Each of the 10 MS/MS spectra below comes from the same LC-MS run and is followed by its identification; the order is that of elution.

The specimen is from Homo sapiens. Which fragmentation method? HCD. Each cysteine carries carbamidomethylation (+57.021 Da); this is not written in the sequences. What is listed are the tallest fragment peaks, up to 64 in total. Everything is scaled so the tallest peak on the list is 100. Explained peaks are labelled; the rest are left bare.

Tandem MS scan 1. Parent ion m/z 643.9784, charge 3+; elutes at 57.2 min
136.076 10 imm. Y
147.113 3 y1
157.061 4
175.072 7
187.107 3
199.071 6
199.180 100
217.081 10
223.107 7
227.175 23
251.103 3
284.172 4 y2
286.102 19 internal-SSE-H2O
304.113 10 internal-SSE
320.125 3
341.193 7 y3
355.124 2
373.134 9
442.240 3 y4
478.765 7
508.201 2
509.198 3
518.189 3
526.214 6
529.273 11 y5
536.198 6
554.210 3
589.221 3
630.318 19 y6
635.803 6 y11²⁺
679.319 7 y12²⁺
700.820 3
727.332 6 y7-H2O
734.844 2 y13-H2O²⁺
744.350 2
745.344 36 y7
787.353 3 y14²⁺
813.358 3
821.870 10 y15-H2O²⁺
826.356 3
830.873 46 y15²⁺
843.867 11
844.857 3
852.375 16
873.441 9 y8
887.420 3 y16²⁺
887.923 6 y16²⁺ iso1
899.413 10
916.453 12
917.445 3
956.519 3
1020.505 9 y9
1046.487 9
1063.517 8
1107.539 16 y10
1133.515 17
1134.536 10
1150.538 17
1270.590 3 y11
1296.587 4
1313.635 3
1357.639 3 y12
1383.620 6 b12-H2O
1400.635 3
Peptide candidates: {"(carb)-IISSESYSFKDTSTGHK": 0.99}
Modified residues: carbamylation on the N-terminus; Observed mass: 1928.913 Da; Stretches of unproven order: S4-E5

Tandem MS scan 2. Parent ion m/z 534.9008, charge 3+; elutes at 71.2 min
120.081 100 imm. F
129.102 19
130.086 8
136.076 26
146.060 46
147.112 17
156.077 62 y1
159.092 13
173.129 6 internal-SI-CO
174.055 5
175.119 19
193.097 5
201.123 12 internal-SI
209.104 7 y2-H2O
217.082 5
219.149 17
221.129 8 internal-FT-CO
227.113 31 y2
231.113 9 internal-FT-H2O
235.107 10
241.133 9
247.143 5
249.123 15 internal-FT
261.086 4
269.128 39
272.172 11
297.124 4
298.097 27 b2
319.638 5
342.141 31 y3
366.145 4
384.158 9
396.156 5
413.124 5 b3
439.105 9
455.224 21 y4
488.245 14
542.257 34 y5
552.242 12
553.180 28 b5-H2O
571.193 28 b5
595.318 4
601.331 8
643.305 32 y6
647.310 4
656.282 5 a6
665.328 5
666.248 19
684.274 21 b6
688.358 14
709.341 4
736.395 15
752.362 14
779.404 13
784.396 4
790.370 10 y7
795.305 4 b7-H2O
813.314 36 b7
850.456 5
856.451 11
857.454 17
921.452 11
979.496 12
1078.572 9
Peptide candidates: {"CHDGTIEFTSIDAH": 0.99}
Modified residues: only the fixed ones; Observed mass: 1601.681 Da; Stretches of unproven order: C1-H2, G4-T5

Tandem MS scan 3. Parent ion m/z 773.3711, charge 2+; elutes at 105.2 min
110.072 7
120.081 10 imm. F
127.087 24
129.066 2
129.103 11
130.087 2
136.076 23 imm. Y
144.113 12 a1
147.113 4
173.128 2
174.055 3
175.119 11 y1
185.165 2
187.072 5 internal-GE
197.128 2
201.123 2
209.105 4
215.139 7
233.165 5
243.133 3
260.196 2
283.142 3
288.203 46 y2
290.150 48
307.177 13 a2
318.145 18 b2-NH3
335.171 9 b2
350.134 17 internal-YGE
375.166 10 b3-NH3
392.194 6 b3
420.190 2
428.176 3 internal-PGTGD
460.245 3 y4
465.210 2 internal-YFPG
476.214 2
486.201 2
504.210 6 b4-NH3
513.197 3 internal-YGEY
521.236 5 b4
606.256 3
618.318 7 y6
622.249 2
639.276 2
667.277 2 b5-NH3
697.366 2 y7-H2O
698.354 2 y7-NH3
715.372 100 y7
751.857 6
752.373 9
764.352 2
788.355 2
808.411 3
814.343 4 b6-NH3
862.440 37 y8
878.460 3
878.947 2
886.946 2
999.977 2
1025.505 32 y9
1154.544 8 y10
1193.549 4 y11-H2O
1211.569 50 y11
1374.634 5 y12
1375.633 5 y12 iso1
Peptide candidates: {"(carb)-KYGEYFPGTGDLR": 0.99}
Modified residues: carbamylation on the N-terminus; Observed mass: 1544.728 Da; Stretches of unproven order: G8-T9, G10-D11

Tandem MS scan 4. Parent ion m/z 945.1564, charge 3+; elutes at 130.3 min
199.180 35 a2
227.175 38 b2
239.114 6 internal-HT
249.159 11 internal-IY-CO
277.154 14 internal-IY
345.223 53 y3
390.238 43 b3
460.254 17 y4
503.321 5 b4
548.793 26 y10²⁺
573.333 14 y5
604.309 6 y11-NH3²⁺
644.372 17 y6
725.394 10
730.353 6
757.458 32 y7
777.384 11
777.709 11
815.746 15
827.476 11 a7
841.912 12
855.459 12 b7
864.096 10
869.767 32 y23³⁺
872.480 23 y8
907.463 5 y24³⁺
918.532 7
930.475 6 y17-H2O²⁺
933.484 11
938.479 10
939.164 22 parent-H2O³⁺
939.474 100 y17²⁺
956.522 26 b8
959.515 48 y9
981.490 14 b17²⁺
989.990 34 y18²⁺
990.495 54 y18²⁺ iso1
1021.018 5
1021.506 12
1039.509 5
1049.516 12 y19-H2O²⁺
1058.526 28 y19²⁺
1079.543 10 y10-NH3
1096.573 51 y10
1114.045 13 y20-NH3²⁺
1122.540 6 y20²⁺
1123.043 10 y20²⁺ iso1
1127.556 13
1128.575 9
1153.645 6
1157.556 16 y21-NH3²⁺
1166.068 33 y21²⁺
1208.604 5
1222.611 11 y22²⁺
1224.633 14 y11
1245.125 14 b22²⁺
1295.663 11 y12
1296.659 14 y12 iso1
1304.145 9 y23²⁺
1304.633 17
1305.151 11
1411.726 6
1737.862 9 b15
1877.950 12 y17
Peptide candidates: {"LIYLSQHTPVEEQAQHSDLALDVAR": 0.99}
Modified residues: none; Observed mass: 2832.447 Da; Stretches of unproven order: P9-Q13, V23-R25

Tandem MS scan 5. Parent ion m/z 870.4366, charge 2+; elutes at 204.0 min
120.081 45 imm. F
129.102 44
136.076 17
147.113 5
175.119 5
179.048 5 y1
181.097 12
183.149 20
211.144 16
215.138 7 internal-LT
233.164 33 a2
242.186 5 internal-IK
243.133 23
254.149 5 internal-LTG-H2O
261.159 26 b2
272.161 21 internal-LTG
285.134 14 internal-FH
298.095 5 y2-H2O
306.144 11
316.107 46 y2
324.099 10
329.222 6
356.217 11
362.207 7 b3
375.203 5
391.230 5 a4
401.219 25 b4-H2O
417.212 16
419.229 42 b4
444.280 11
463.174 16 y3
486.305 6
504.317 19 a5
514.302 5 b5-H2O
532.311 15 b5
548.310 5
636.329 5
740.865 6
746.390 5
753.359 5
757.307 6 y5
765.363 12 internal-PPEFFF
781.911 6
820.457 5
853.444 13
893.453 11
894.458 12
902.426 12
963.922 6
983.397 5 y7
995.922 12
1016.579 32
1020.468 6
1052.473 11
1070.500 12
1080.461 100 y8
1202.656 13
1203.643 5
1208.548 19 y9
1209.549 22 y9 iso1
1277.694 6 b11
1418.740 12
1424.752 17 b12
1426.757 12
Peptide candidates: {"FLTGIKPPEFFFHC": 0.99}
Modified residues: only the fixed ones; Observed mass: 1738.859 Da; Stretches of unproven order: F1-L2, P8-E9

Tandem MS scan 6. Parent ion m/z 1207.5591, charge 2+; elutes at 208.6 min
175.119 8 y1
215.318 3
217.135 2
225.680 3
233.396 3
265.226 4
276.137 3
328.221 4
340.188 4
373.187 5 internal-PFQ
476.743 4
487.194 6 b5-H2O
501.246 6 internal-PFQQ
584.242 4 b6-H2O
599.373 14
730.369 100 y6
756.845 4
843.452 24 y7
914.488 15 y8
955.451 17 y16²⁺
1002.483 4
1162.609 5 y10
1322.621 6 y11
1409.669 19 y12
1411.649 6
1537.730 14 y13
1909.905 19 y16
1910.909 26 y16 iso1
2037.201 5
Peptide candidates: {"SSGSWPFQQSCTFALPSELER": 0.90}
Modified residues: only the fixed ones; Observed mass: 2413.104 Da; Stretches of unproven order: S1-W5, P6-Q8, T12-F13, P16-E20

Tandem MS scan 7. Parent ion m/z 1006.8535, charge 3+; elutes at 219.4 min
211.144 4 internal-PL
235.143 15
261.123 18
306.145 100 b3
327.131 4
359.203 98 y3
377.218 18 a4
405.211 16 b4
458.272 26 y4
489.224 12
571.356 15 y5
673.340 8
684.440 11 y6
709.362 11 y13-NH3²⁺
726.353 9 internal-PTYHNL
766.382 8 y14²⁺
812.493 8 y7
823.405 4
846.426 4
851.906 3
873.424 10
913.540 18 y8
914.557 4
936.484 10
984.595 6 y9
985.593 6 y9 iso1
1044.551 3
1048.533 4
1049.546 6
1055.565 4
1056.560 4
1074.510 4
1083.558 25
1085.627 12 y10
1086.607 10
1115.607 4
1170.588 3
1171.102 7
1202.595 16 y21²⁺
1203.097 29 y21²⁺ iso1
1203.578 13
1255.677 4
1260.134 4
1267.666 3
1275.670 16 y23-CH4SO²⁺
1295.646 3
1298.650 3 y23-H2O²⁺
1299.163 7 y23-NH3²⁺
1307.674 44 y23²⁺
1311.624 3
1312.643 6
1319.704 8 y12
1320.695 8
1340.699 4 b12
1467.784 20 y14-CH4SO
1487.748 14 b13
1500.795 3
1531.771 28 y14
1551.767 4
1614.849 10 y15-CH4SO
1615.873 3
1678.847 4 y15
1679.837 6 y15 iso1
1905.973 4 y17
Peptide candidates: {"AAYVPLPTYHNLFPDSM(ox)TATQLLVPSR": 0.99}
Modified residues: oxidation on M17; Observed mass: 3017.539 Da; Stretches of unproven order: A1-Y3, P5-L6, P7-H10, N11-L12, P14-D15, S16-M17, P25-R27

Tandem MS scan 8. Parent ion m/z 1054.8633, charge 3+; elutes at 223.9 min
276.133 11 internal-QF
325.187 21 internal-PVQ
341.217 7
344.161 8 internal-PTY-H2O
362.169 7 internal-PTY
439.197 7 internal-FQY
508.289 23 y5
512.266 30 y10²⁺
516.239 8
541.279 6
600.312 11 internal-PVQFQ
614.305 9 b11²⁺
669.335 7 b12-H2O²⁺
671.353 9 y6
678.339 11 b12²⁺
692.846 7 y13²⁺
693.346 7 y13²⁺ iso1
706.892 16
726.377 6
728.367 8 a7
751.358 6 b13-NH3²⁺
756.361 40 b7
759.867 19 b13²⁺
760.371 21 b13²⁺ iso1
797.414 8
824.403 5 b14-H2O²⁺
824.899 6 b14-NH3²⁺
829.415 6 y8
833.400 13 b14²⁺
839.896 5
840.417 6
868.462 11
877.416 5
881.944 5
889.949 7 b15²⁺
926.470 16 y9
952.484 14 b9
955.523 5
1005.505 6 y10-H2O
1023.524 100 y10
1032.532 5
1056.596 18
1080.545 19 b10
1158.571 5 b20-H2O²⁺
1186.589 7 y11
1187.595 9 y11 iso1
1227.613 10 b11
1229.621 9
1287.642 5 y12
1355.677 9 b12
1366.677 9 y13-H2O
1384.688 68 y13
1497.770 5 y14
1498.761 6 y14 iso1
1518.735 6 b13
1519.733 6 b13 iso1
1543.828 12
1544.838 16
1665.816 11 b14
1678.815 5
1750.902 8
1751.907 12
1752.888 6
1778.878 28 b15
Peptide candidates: {"SDNRPSVPVQFQYFLPTYPPSAYPLAAH": 0.99}
Modified residues: none; Observed mass: 3161.568 Da; Stretches of unproven order: S1-V7, P8-V9, S21-A22, P24-H28

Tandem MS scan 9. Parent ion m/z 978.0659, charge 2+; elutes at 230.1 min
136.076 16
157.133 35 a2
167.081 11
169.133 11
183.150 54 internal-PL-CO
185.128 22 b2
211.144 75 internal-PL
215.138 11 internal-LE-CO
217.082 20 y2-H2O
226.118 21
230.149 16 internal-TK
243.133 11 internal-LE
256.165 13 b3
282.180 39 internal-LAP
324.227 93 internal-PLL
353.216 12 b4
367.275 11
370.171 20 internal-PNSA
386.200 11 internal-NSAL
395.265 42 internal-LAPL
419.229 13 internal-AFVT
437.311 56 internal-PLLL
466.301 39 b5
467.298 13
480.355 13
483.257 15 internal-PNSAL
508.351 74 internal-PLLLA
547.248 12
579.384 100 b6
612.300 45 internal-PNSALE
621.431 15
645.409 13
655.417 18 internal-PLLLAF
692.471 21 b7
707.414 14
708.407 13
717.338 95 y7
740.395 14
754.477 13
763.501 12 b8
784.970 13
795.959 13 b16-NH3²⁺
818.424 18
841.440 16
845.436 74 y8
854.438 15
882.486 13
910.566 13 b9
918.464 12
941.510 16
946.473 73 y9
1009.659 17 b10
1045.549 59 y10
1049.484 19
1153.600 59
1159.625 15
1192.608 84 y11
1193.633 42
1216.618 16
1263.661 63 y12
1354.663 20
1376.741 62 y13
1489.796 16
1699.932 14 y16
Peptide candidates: {"ALAPLLLAFVTKPNSALES": 0.99}
Modified residues: none; Observed mass: 1954.117 Da; Stretches of unproven order: A1-L2, P13-S19

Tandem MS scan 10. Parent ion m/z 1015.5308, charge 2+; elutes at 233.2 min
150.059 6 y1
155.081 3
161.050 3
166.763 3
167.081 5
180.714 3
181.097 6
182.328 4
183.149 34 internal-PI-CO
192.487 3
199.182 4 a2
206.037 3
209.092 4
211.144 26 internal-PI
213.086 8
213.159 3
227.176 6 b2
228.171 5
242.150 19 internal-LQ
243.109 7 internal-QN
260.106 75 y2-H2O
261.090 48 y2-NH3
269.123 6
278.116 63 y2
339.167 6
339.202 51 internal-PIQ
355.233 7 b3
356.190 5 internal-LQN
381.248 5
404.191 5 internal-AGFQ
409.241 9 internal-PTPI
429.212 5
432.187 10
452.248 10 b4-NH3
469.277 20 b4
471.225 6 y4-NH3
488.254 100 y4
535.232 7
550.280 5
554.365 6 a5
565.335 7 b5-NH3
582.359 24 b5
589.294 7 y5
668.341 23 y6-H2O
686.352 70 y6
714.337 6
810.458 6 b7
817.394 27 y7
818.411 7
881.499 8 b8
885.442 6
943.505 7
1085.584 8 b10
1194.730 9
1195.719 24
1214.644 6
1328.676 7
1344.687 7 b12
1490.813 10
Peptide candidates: {"LLQNILDAGFQMPTPIQM": 0.99}
Modified residues: none; Observed mass: 2029.047 Da; Stretches of unproven order: L6-D7, G9-F10, P15-I16